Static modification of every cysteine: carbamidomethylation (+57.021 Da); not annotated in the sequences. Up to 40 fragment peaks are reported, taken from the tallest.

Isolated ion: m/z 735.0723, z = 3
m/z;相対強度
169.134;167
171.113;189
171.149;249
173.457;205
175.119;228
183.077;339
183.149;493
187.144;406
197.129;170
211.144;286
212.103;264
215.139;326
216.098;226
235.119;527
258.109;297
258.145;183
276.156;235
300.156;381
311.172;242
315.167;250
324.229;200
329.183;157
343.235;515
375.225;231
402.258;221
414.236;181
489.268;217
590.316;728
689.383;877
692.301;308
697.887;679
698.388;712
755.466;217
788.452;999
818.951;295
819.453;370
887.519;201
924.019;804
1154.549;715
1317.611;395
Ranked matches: {"EAGVPILEPVGGHAVFLDARR": "probable, 90%"}
Mods: none
Mass error: +1.9 ppm
Intensity explained: 32%
Backbone bonds with an ion: 6 of 20
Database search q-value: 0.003
Order taken from the database: E1-G3, P5-I6, L7-E8, P9-D18, A19-R20
Explained peaks: 175.119 -> y1; 183.077 -> b2-H2O; 258.109 -> b3; 300.156 -> int LDA; 311.172 -> int PVGG; 324.229 -> int PIL; 402.258 -> y3; 697.887 -> y13++; 698.388 -> y13++ isotope; 818.951 -> y15++; 819.453 -> y15++ isotope; 924.019 -> y17++

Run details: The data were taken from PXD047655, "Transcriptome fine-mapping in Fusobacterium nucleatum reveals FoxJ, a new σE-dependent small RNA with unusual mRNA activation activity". Source organism: Fusobacterium nucleatum subsp. nucleatum ATCC 23726. The proteins had been digested by trypsin. Spectra were acquired by HCD fragmentation; the instrument was Orbitrap Fusion.